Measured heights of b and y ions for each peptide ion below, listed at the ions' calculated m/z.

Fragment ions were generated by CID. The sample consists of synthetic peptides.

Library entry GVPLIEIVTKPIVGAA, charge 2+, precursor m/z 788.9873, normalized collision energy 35
317.182 90 y_4+
367.234 50 b_4+
480.318 90 b_5+
525.832 30 b_10++
527.319 500 y_6+
574.358 20 b_11++
609.361 90 b_6+
630.900 100 b_12++
655.414 569 y_7+
680.434 549 b_13++
708.945 460 b_14++
710.942 380 y_14++
722.445 330 b_7+
744.463 999 b_15++
756.461 400 y_8+
821.513 440 b_8+
855.530 250 y_9+
922.561 649 b_9+
968.614 100 y_10+
1050.656 699 b_10+
1097.656 120 y_11+
1210.741 30 y_12+
1260.793 280 b_12+
1359.861 320 b_13+
1416.882 20 b_14+

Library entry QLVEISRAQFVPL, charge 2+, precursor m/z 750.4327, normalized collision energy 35
229.155 250 y_2+
328.223 60 y_3+
341.218 10 b_3+
475.292 10 y_4+
513.291 20 b_9++
580.327 40 y_10++
583.345 30 b_5+
586.825 190 b_10++
603.350 30 y_5+
636.359 649 b_11++
670.377 40 b_6+
674.387 20 y_6+
684.885 200 b_12++
686.403 30 y_12++
826.478 30 b_7+
830.488 10 y_7+
897.515 40 b_8+
917.520 30 y_8+
1025.574 70 b_9+
1030.604 10 y_9+
1159.647 20 y_10+
1172.642 150 b_10+
1271.711 999 b_11+

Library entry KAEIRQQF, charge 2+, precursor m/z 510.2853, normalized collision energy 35
166.086 74 y_1+
200.139 55 b_2+
294.145 74 y_2+
329.182 111 b_3+
363.716 111 b_6++
410.719 130 y_6++
422.203 37 y_3+
427.746 611 b_7++
442.266 111 b_4+
446.238 74 y_7++
578.305 259 y_4+
598.367 92 b_5+
691.389 444 y_5+
726.426 130 b_6+
820.431 537 y_6+
854.484 19 b_7+
891.468 999 y_7+

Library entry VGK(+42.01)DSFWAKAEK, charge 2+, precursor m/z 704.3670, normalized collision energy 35
276.155 50 y_2+
327.203 280 b_3+
347.193 270 y_3+
442.230 260 b_4+
475.287 200 y_4+
483.756 20 y_8++
529.262 40 b_5+
541.269 20 y_9++
546.325 340 y_5+
566.793 20 b_10++
626.322 529 y_10++
631.314 50 b_11++
654.833 999 y_11++
676.330 160 b_6+
732.404 370 y_6+
862.409 110 b_7+
879.472 250 y_7+
933.446 150 b_8+
966.504 779 y_8+
1061.542 100 b_9+
1081.531 669 y_9+
1132.579 190 b_10+
1251.637 30 y_10+
1261.621 390 b_11+
1308.658 30 y_11+

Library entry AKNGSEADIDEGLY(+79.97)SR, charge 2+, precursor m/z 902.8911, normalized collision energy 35
262.151 60 y_2+
314.182 50 b_3+
371.204 30 b_4+
387.175 10 b_8++
443.717 30 b_9++
458.236 30 b_5+
501.230 70 b_10++
505.181 390 y_3+
516.724 20 y_8++
565.752 40 b_11++
574.237 30 y_9++
587.278 170 b_6+
594.262 20 b_12++
609.756 70 y_10++
618.265 200 y_4+
650.804 40 b_13++
658.315 230 b_7+
674.277 90 y_11++
675.286 999 y_5+
717.793 80 y_12++
746.304 110 y_13++
772.319 100 b_14++
773.342 629 b_8+
803.325 190 y_14++
804.329 549 y_6+
815.835 110 b_15++
867.373 450 y_15++
886.427 589 b_9+
919.356 909 y_7+
1001.453 959 b_10+
1032.440 939 y_8+
1130.496 350 b_11+
1147.467 589 y_9+
1187.517 120 b_12+
1218.504 689 y_10+
1300.602 290 b_13+
1347.546 170 y_11+
1434.578 130 y_12+
1491.600 320 y_13+
1543.631 120 b_14+
1605.643 290 y_14+
1630.663 70 b_15+

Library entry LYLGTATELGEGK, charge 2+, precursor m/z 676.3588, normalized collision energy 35
204.134 40 y_2+
277.155 390 b_2+
333.177 50 y_3+
390.198 330 y_4+
447.260 40 b_4+
453.232 10 y_9++
503.282 160 y_5+
538.285 430 y_11++
548.308 80 b_5+
619.345 250 b_6+
619.817 130 y_12++
632.325 130 y_6+
720.393 50 b_7+
733.373 370 y_7+
804.410 330 y_8+
849.435 70 b_8+
905.457 240 y_9+
962.479 999 y_10+
1019.541 40 b_10+
1075.563 929 y_11+
1148.583 110 b_11+
1205.605 40 b_12+
1238.626 10 y_12+

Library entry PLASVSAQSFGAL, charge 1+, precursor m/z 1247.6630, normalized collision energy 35
468.282 50 b_5+
494.261 20 y_5+
555.314 80 b_6+
622.320 50 y_6+
626.351 130 b_7+
693.357 40 y_7+
754.409 320 b_8+
780.389 120 y_8+
841.441 250 b_9+
879.457 40 y_9+
966.489 70 y_10+
988.510 270 b_10+
1037.526 80 y_11+
1045.531 200 b_11+
1116.568 999 b_12+

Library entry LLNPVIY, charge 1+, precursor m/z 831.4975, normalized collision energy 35
295.165 30 y_2+
341.218 70 b_3+
491.286 300 y_4+
537.340 300 b_5+
605.329 180 y_5+
650.424 999 b_6+
718.413 10 y_6+

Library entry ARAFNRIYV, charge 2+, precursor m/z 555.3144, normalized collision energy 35
228.146 158 b_2+
281.150 210 y_2+
358.701 683 b_6++
406.227 105 y_6++
415.243 210 b_7++
441.745 53 y_7++
446.251 158 b_4+
496.775 999 b_8++
519.796 53 y_8++
664.378 105 y_5+
811.446 158 y_6+
882.483 579 y_7+

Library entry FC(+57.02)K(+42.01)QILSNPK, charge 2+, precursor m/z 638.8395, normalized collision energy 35
244.166 230 y_2+
279.666 30 y_5++
308.106 240 b_2+
358.208 240 y_3+
445.241 579 y_4+
460.239 10 b_7++
478.212 330 b_3+
485.290 160 y_8++
558.325 659 y_5+
565.305 320 y_9++
565.787 110 b_9++
606.270 320 b_4+
671.409 400 y_6+
719.354 320 b_5+
799.467 629 y_7+
832.439 320 b_6+
919.471 150 b_7+
969.573 999 y_8+
1033.514 190 b_8+
1129.603 20 y_9+
1130.566 20 b_9+